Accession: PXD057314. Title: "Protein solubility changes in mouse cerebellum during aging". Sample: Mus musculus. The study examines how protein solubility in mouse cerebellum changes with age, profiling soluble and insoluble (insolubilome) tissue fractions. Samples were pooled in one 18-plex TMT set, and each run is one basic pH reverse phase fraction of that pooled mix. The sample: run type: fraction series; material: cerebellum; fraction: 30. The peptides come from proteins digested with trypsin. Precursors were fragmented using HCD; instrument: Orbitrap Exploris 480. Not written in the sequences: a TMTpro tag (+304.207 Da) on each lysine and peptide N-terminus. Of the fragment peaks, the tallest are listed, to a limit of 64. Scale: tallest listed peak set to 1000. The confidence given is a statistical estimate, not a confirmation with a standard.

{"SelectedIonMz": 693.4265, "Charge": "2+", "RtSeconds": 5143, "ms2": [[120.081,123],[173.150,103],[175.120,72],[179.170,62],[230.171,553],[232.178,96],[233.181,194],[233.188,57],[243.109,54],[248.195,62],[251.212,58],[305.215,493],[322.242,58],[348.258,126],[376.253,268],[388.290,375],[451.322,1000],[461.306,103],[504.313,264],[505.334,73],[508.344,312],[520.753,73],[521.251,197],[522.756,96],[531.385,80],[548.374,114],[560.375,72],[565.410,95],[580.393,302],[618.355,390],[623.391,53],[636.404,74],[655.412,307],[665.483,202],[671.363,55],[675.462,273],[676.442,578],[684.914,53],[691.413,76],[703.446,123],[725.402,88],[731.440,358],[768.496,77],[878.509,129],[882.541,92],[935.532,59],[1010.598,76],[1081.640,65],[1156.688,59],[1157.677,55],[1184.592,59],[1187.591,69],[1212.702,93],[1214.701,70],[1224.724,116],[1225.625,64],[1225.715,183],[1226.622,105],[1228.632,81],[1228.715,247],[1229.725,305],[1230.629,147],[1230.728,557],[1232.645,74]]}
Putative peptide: AQNLFGK, probability 99%
Chemical formula: C51[13C]14H106N12[15N]4O16
Theoretical neutral mass: 1384.8324 Da
Precursor mass error: +4.4 ppm
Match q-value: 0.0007
Peaks accounted for: 451.32 y1 | 508.34 y2 | 655.41 y3 | 768.50 y4 | 882.54 y5 | 1010.60 y6 | 376.25 b1 | 504.31 b2 | 618.36 b3 | 731.44 b4 | 878.51 b5 | 935.53 b6 | 348.26 a1 | 703.45 a4 | 684.91 precursor-17^2 | 120.08 imm. F | 305.22 whole tag